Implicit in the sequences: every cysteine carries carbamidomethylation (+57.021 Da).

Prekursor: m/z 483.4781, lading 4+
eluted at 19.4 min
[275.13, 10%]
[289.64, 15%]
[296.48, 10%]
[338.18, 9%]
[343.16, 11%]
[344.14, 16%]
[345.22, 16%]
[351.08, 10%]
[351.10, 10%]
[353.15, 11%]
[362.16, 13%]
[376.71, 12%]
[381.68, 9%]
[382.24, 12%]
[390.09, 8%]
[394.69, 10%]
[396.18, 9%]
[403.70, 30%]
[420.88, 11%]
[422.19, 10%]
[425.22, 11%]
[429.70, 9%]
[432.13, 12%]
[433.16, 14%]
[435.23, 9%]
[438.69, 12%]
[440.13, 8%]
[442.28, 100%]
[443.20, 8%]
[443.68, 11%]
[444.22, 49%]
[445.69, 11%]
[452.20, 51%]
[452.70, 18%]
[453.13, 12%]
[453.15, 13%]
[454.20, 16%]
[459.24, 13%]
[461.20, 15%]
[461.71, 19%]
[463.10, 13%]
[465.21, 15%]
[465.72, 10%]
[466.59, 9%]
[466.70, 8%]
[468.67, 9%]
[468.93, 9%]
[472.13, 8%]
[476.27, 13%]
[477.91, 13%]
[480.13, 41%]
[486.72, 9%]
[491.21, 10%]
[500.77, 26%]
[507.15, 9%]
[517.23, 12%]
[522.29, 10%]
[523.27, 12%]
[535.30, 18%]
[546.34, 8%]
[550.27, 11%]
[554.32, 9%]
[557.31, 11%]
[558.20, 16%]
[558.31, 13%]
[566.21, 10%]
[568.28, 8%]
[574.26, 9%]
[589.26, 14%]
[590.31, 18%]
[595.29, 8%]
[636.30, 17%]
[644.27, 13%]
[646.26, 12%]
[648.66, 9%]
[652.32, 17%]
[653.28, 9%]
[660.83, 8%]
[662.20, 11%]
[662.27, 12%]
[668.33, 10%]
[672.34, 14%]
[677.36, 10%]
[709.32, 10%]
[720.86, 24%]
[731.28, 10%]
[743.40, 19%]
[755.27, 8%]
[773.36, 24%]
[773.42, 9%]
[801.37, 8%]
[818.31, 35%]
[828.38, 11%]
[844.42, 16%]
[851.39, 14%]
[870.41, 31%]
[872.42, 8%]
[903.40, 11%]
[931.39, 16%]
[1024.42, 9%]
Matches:
1. SHHEPDDILPDRENTR - 99%
Mods: none; Calculated mass: 1929.8929 Da; Error: -5.0 ppm; Explained intensity: 22%; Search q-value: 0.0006; Precursor neutral mass: 1929.883 Da; Stretches of unproven order: S1-H3, P10-D11, R12-N14, T15-R16
Assignments:
y5^2: 338.18
y7^2: 444.22
y7^3: 296.48
y8^2: 500.77
y9^2: 557.31
y11^2: 672.34
y12^2: 720.86
b3: 362.16
b4: 491.21
b7: 818.31
b8: 931.39
b14^2: 828.38
y6-NH3: 773.36
y7-NH3: 870.41
b3-H2O: 344.14
a8: 903.40

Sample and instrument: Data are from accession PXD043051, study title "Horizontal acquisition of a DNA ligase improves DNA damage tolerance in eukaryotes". The sample was prepared from Adineta vaga. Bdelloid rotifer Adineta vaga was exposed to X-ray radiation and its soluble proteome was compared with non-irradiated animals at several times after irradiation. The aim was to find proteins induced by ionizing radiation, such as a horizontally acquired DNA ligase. Experimental condition: material: whole animal soluble protein extract. Proteins were proteolysed with trypsin. The instrument used was timsTOF Pro.